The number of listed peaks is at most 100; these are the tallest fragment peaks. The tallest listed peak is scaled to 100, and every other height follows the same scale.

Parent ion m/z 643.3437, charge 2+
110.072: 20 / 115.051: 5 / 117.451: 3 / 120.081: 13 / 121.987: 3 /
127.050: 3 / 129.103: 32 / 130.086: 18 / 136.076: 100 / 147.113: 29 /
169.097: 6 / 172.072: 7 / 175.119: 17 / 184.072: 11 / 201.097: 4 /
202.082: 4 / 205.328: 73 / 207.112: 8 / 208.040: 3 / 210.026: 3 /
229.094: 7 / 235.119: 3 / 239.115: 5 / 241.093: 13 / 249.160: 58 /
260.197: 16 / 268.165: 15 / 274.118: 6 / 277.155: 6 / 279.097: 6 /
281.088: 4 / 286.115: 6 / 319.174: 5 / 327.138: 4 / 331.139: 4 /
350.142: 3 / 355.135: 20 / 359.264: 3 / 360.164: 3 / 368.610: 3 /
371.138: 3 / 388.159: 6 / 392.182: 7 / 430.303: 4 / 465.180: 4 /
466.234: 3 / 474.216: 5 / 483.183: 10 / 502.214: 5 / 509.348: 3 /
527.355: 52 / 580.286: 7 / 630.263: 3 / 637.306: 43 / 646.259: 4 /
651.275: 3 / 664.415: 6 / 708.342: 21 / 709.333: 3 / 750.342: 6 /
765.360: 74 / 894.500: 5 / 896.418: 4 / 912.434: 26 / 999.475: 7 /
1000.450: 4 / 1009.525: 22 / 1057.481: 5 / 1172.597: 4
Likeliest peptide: LYDETHPAVLK
Match confidence: 99%
PTMs: none; Calculated monoisotopic mass: 1284.6714 Da; Explained intensity: 45%; Cleavages seen: 9 of 10; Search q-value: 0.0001; From protein: Phosphoenolpyruvate synthase (ppsA, P42850); Position in protein: 727-737; Taxon: Pyrococcus furiosus; Order not fixed by the main ion series: E4-T5
Ion assignments: 110.072 [Imm-H], 129.103 [y1-H2O], 130.086 [y1-NH3], 136.076 [Imm-Y], 147.113 [y1], 249.160 [a2], 260.197 [y2], 268.165 [internal PAV], 277.155 [b2], 359.264 [y3], 392.182 [b3], 430.303 [y4], 483.183 [internal DETH], 527.355 [y5], 664.415 [y6], 894.500 [y8], 1009.525 [y9], 1172.597 [y10]

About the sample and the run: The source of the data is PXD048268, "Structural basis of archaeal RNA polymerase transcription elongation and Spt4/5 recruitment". The biological material was derived from Pyrococcus furiosus. His-tag pulldown on MagneHis beads from lysed cells, acetone precipitation, SDS-PAGE with 23 gel slices, in-gel trypsin digestion, C18 nanoLC, Q Exactive HF DDA Top30; Mascot-merged results per lane. Digestion was done with trypsin. Note that the instrument was Q Exactive HF.